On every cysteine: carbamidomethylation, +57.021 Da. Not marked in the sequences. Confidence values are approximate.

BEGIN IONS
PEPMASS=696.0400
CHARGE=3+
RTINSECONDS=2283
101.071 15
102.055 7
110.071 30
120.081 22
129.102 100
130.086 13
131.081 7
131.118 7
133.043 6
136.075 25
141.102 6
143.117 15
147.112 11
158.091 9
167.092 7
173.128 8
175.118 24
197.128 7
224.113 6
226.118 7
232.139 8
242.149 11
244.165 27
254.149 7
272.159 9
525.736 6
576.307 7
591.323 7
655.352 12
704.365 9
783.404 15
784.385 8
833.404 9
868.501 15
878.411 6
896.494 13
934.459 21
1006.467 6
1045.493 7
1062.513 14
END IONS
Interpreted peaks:
mz,ion
175.118,y1
934.459,y8
783.404,b6
101.071,a1
868.501,a7
1062.513,y9
896.494,b7
655.352,b5
704.365,y6
833.404,y7
158.091,y1-NH3
102.055,Imm-E
1045.493,y9-NH3
576.307,y5
What it could be:
1. QRLQEQLKQTEQNISSR 0.99
Taxon: Homo sapiens; Neutral mass: 2085.098 Da

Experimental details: The material is from Homo sapiens. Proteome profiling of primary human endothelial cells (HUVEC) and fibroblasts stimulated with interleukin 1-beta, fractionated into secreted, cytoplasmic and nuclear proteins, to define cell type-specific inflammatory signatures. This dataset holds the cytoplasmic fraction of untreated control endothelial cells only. The sample: strain: HUVEC (primary human umbilical vein endothelial cells); material: endothelial cells; extract: cytoplasmic protein fraction; treatment: untreated control; method: Q Exactive, data-dependent acquisition, label-free. Proteins were proteolysed with trypsin. Fragmentation | HCD.